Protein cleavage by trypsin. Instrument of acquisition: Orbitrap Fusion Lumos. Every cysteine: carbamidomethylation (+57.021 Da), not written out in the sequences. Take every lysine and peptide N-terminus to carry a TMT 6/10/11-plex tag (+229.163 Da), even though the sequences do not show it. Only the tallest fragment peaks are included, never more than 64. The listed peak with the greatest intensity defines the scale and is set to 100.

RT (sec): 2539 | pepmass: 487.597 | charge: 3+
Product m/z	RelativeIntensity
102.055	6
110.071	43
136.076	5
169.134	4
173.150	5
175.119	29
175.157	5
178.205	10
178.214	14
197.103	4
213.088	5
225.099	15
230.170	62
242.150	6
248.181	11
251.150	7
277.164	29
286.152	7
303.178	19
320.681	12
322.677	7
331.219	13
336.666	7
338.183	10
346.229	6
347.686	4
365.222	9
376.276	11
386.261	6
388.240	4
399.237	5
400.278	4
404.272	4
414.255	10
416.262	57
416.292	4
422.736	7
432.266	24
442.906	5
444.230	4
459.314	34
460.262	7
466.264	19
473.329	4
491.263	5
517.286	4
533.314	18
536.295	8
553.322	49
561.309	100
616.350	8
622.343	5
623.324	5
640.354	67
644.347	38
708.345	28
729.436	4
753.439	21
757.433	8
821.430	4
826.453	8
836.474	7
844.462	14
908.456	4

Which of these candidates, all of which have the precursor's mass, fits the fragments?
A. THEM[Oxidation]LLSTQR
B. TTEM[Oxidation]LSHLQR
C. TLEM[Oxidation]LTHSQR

B. Looking at matched b and y ions, we get 4 for A, 14 for B and 4 for C.

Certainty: high
Matched peaks: 175.119: y1 | 303.178: y2 | 416.262: y3 | 553.322: y4 | 277.164: y4++ | 640.354: y5 | 320.681: y5++ | 753.439: y6 | 331.219: b1 | 432.266: b2 | 561.309: b3 | 708.345: b4 | 821.430: b5 | 908.456: b6 | 286.152: y2-NH3 | 399.237: y3-NH3 | 536.295: y4-NH3 | 622.343: y5-H2O | 623.324: y5-NH3 | 836.474: y7-CH4SO | 414.255: b2-H2O | 644.347: b4-CH4SO | 757.433: b5-CH4SO | 844.462: b6-CH4SO | 404.272: a2 | 533.314: a3 | 466.264: p-CH4SO+++ | 197.103: internal SH-CO | 225.099: internal SH | 242.150: internal LQ | 251.150: internal HL | 338.183: internal LSH | 102.055: imm. E | 110.071: imm. H | 230.170: whole tag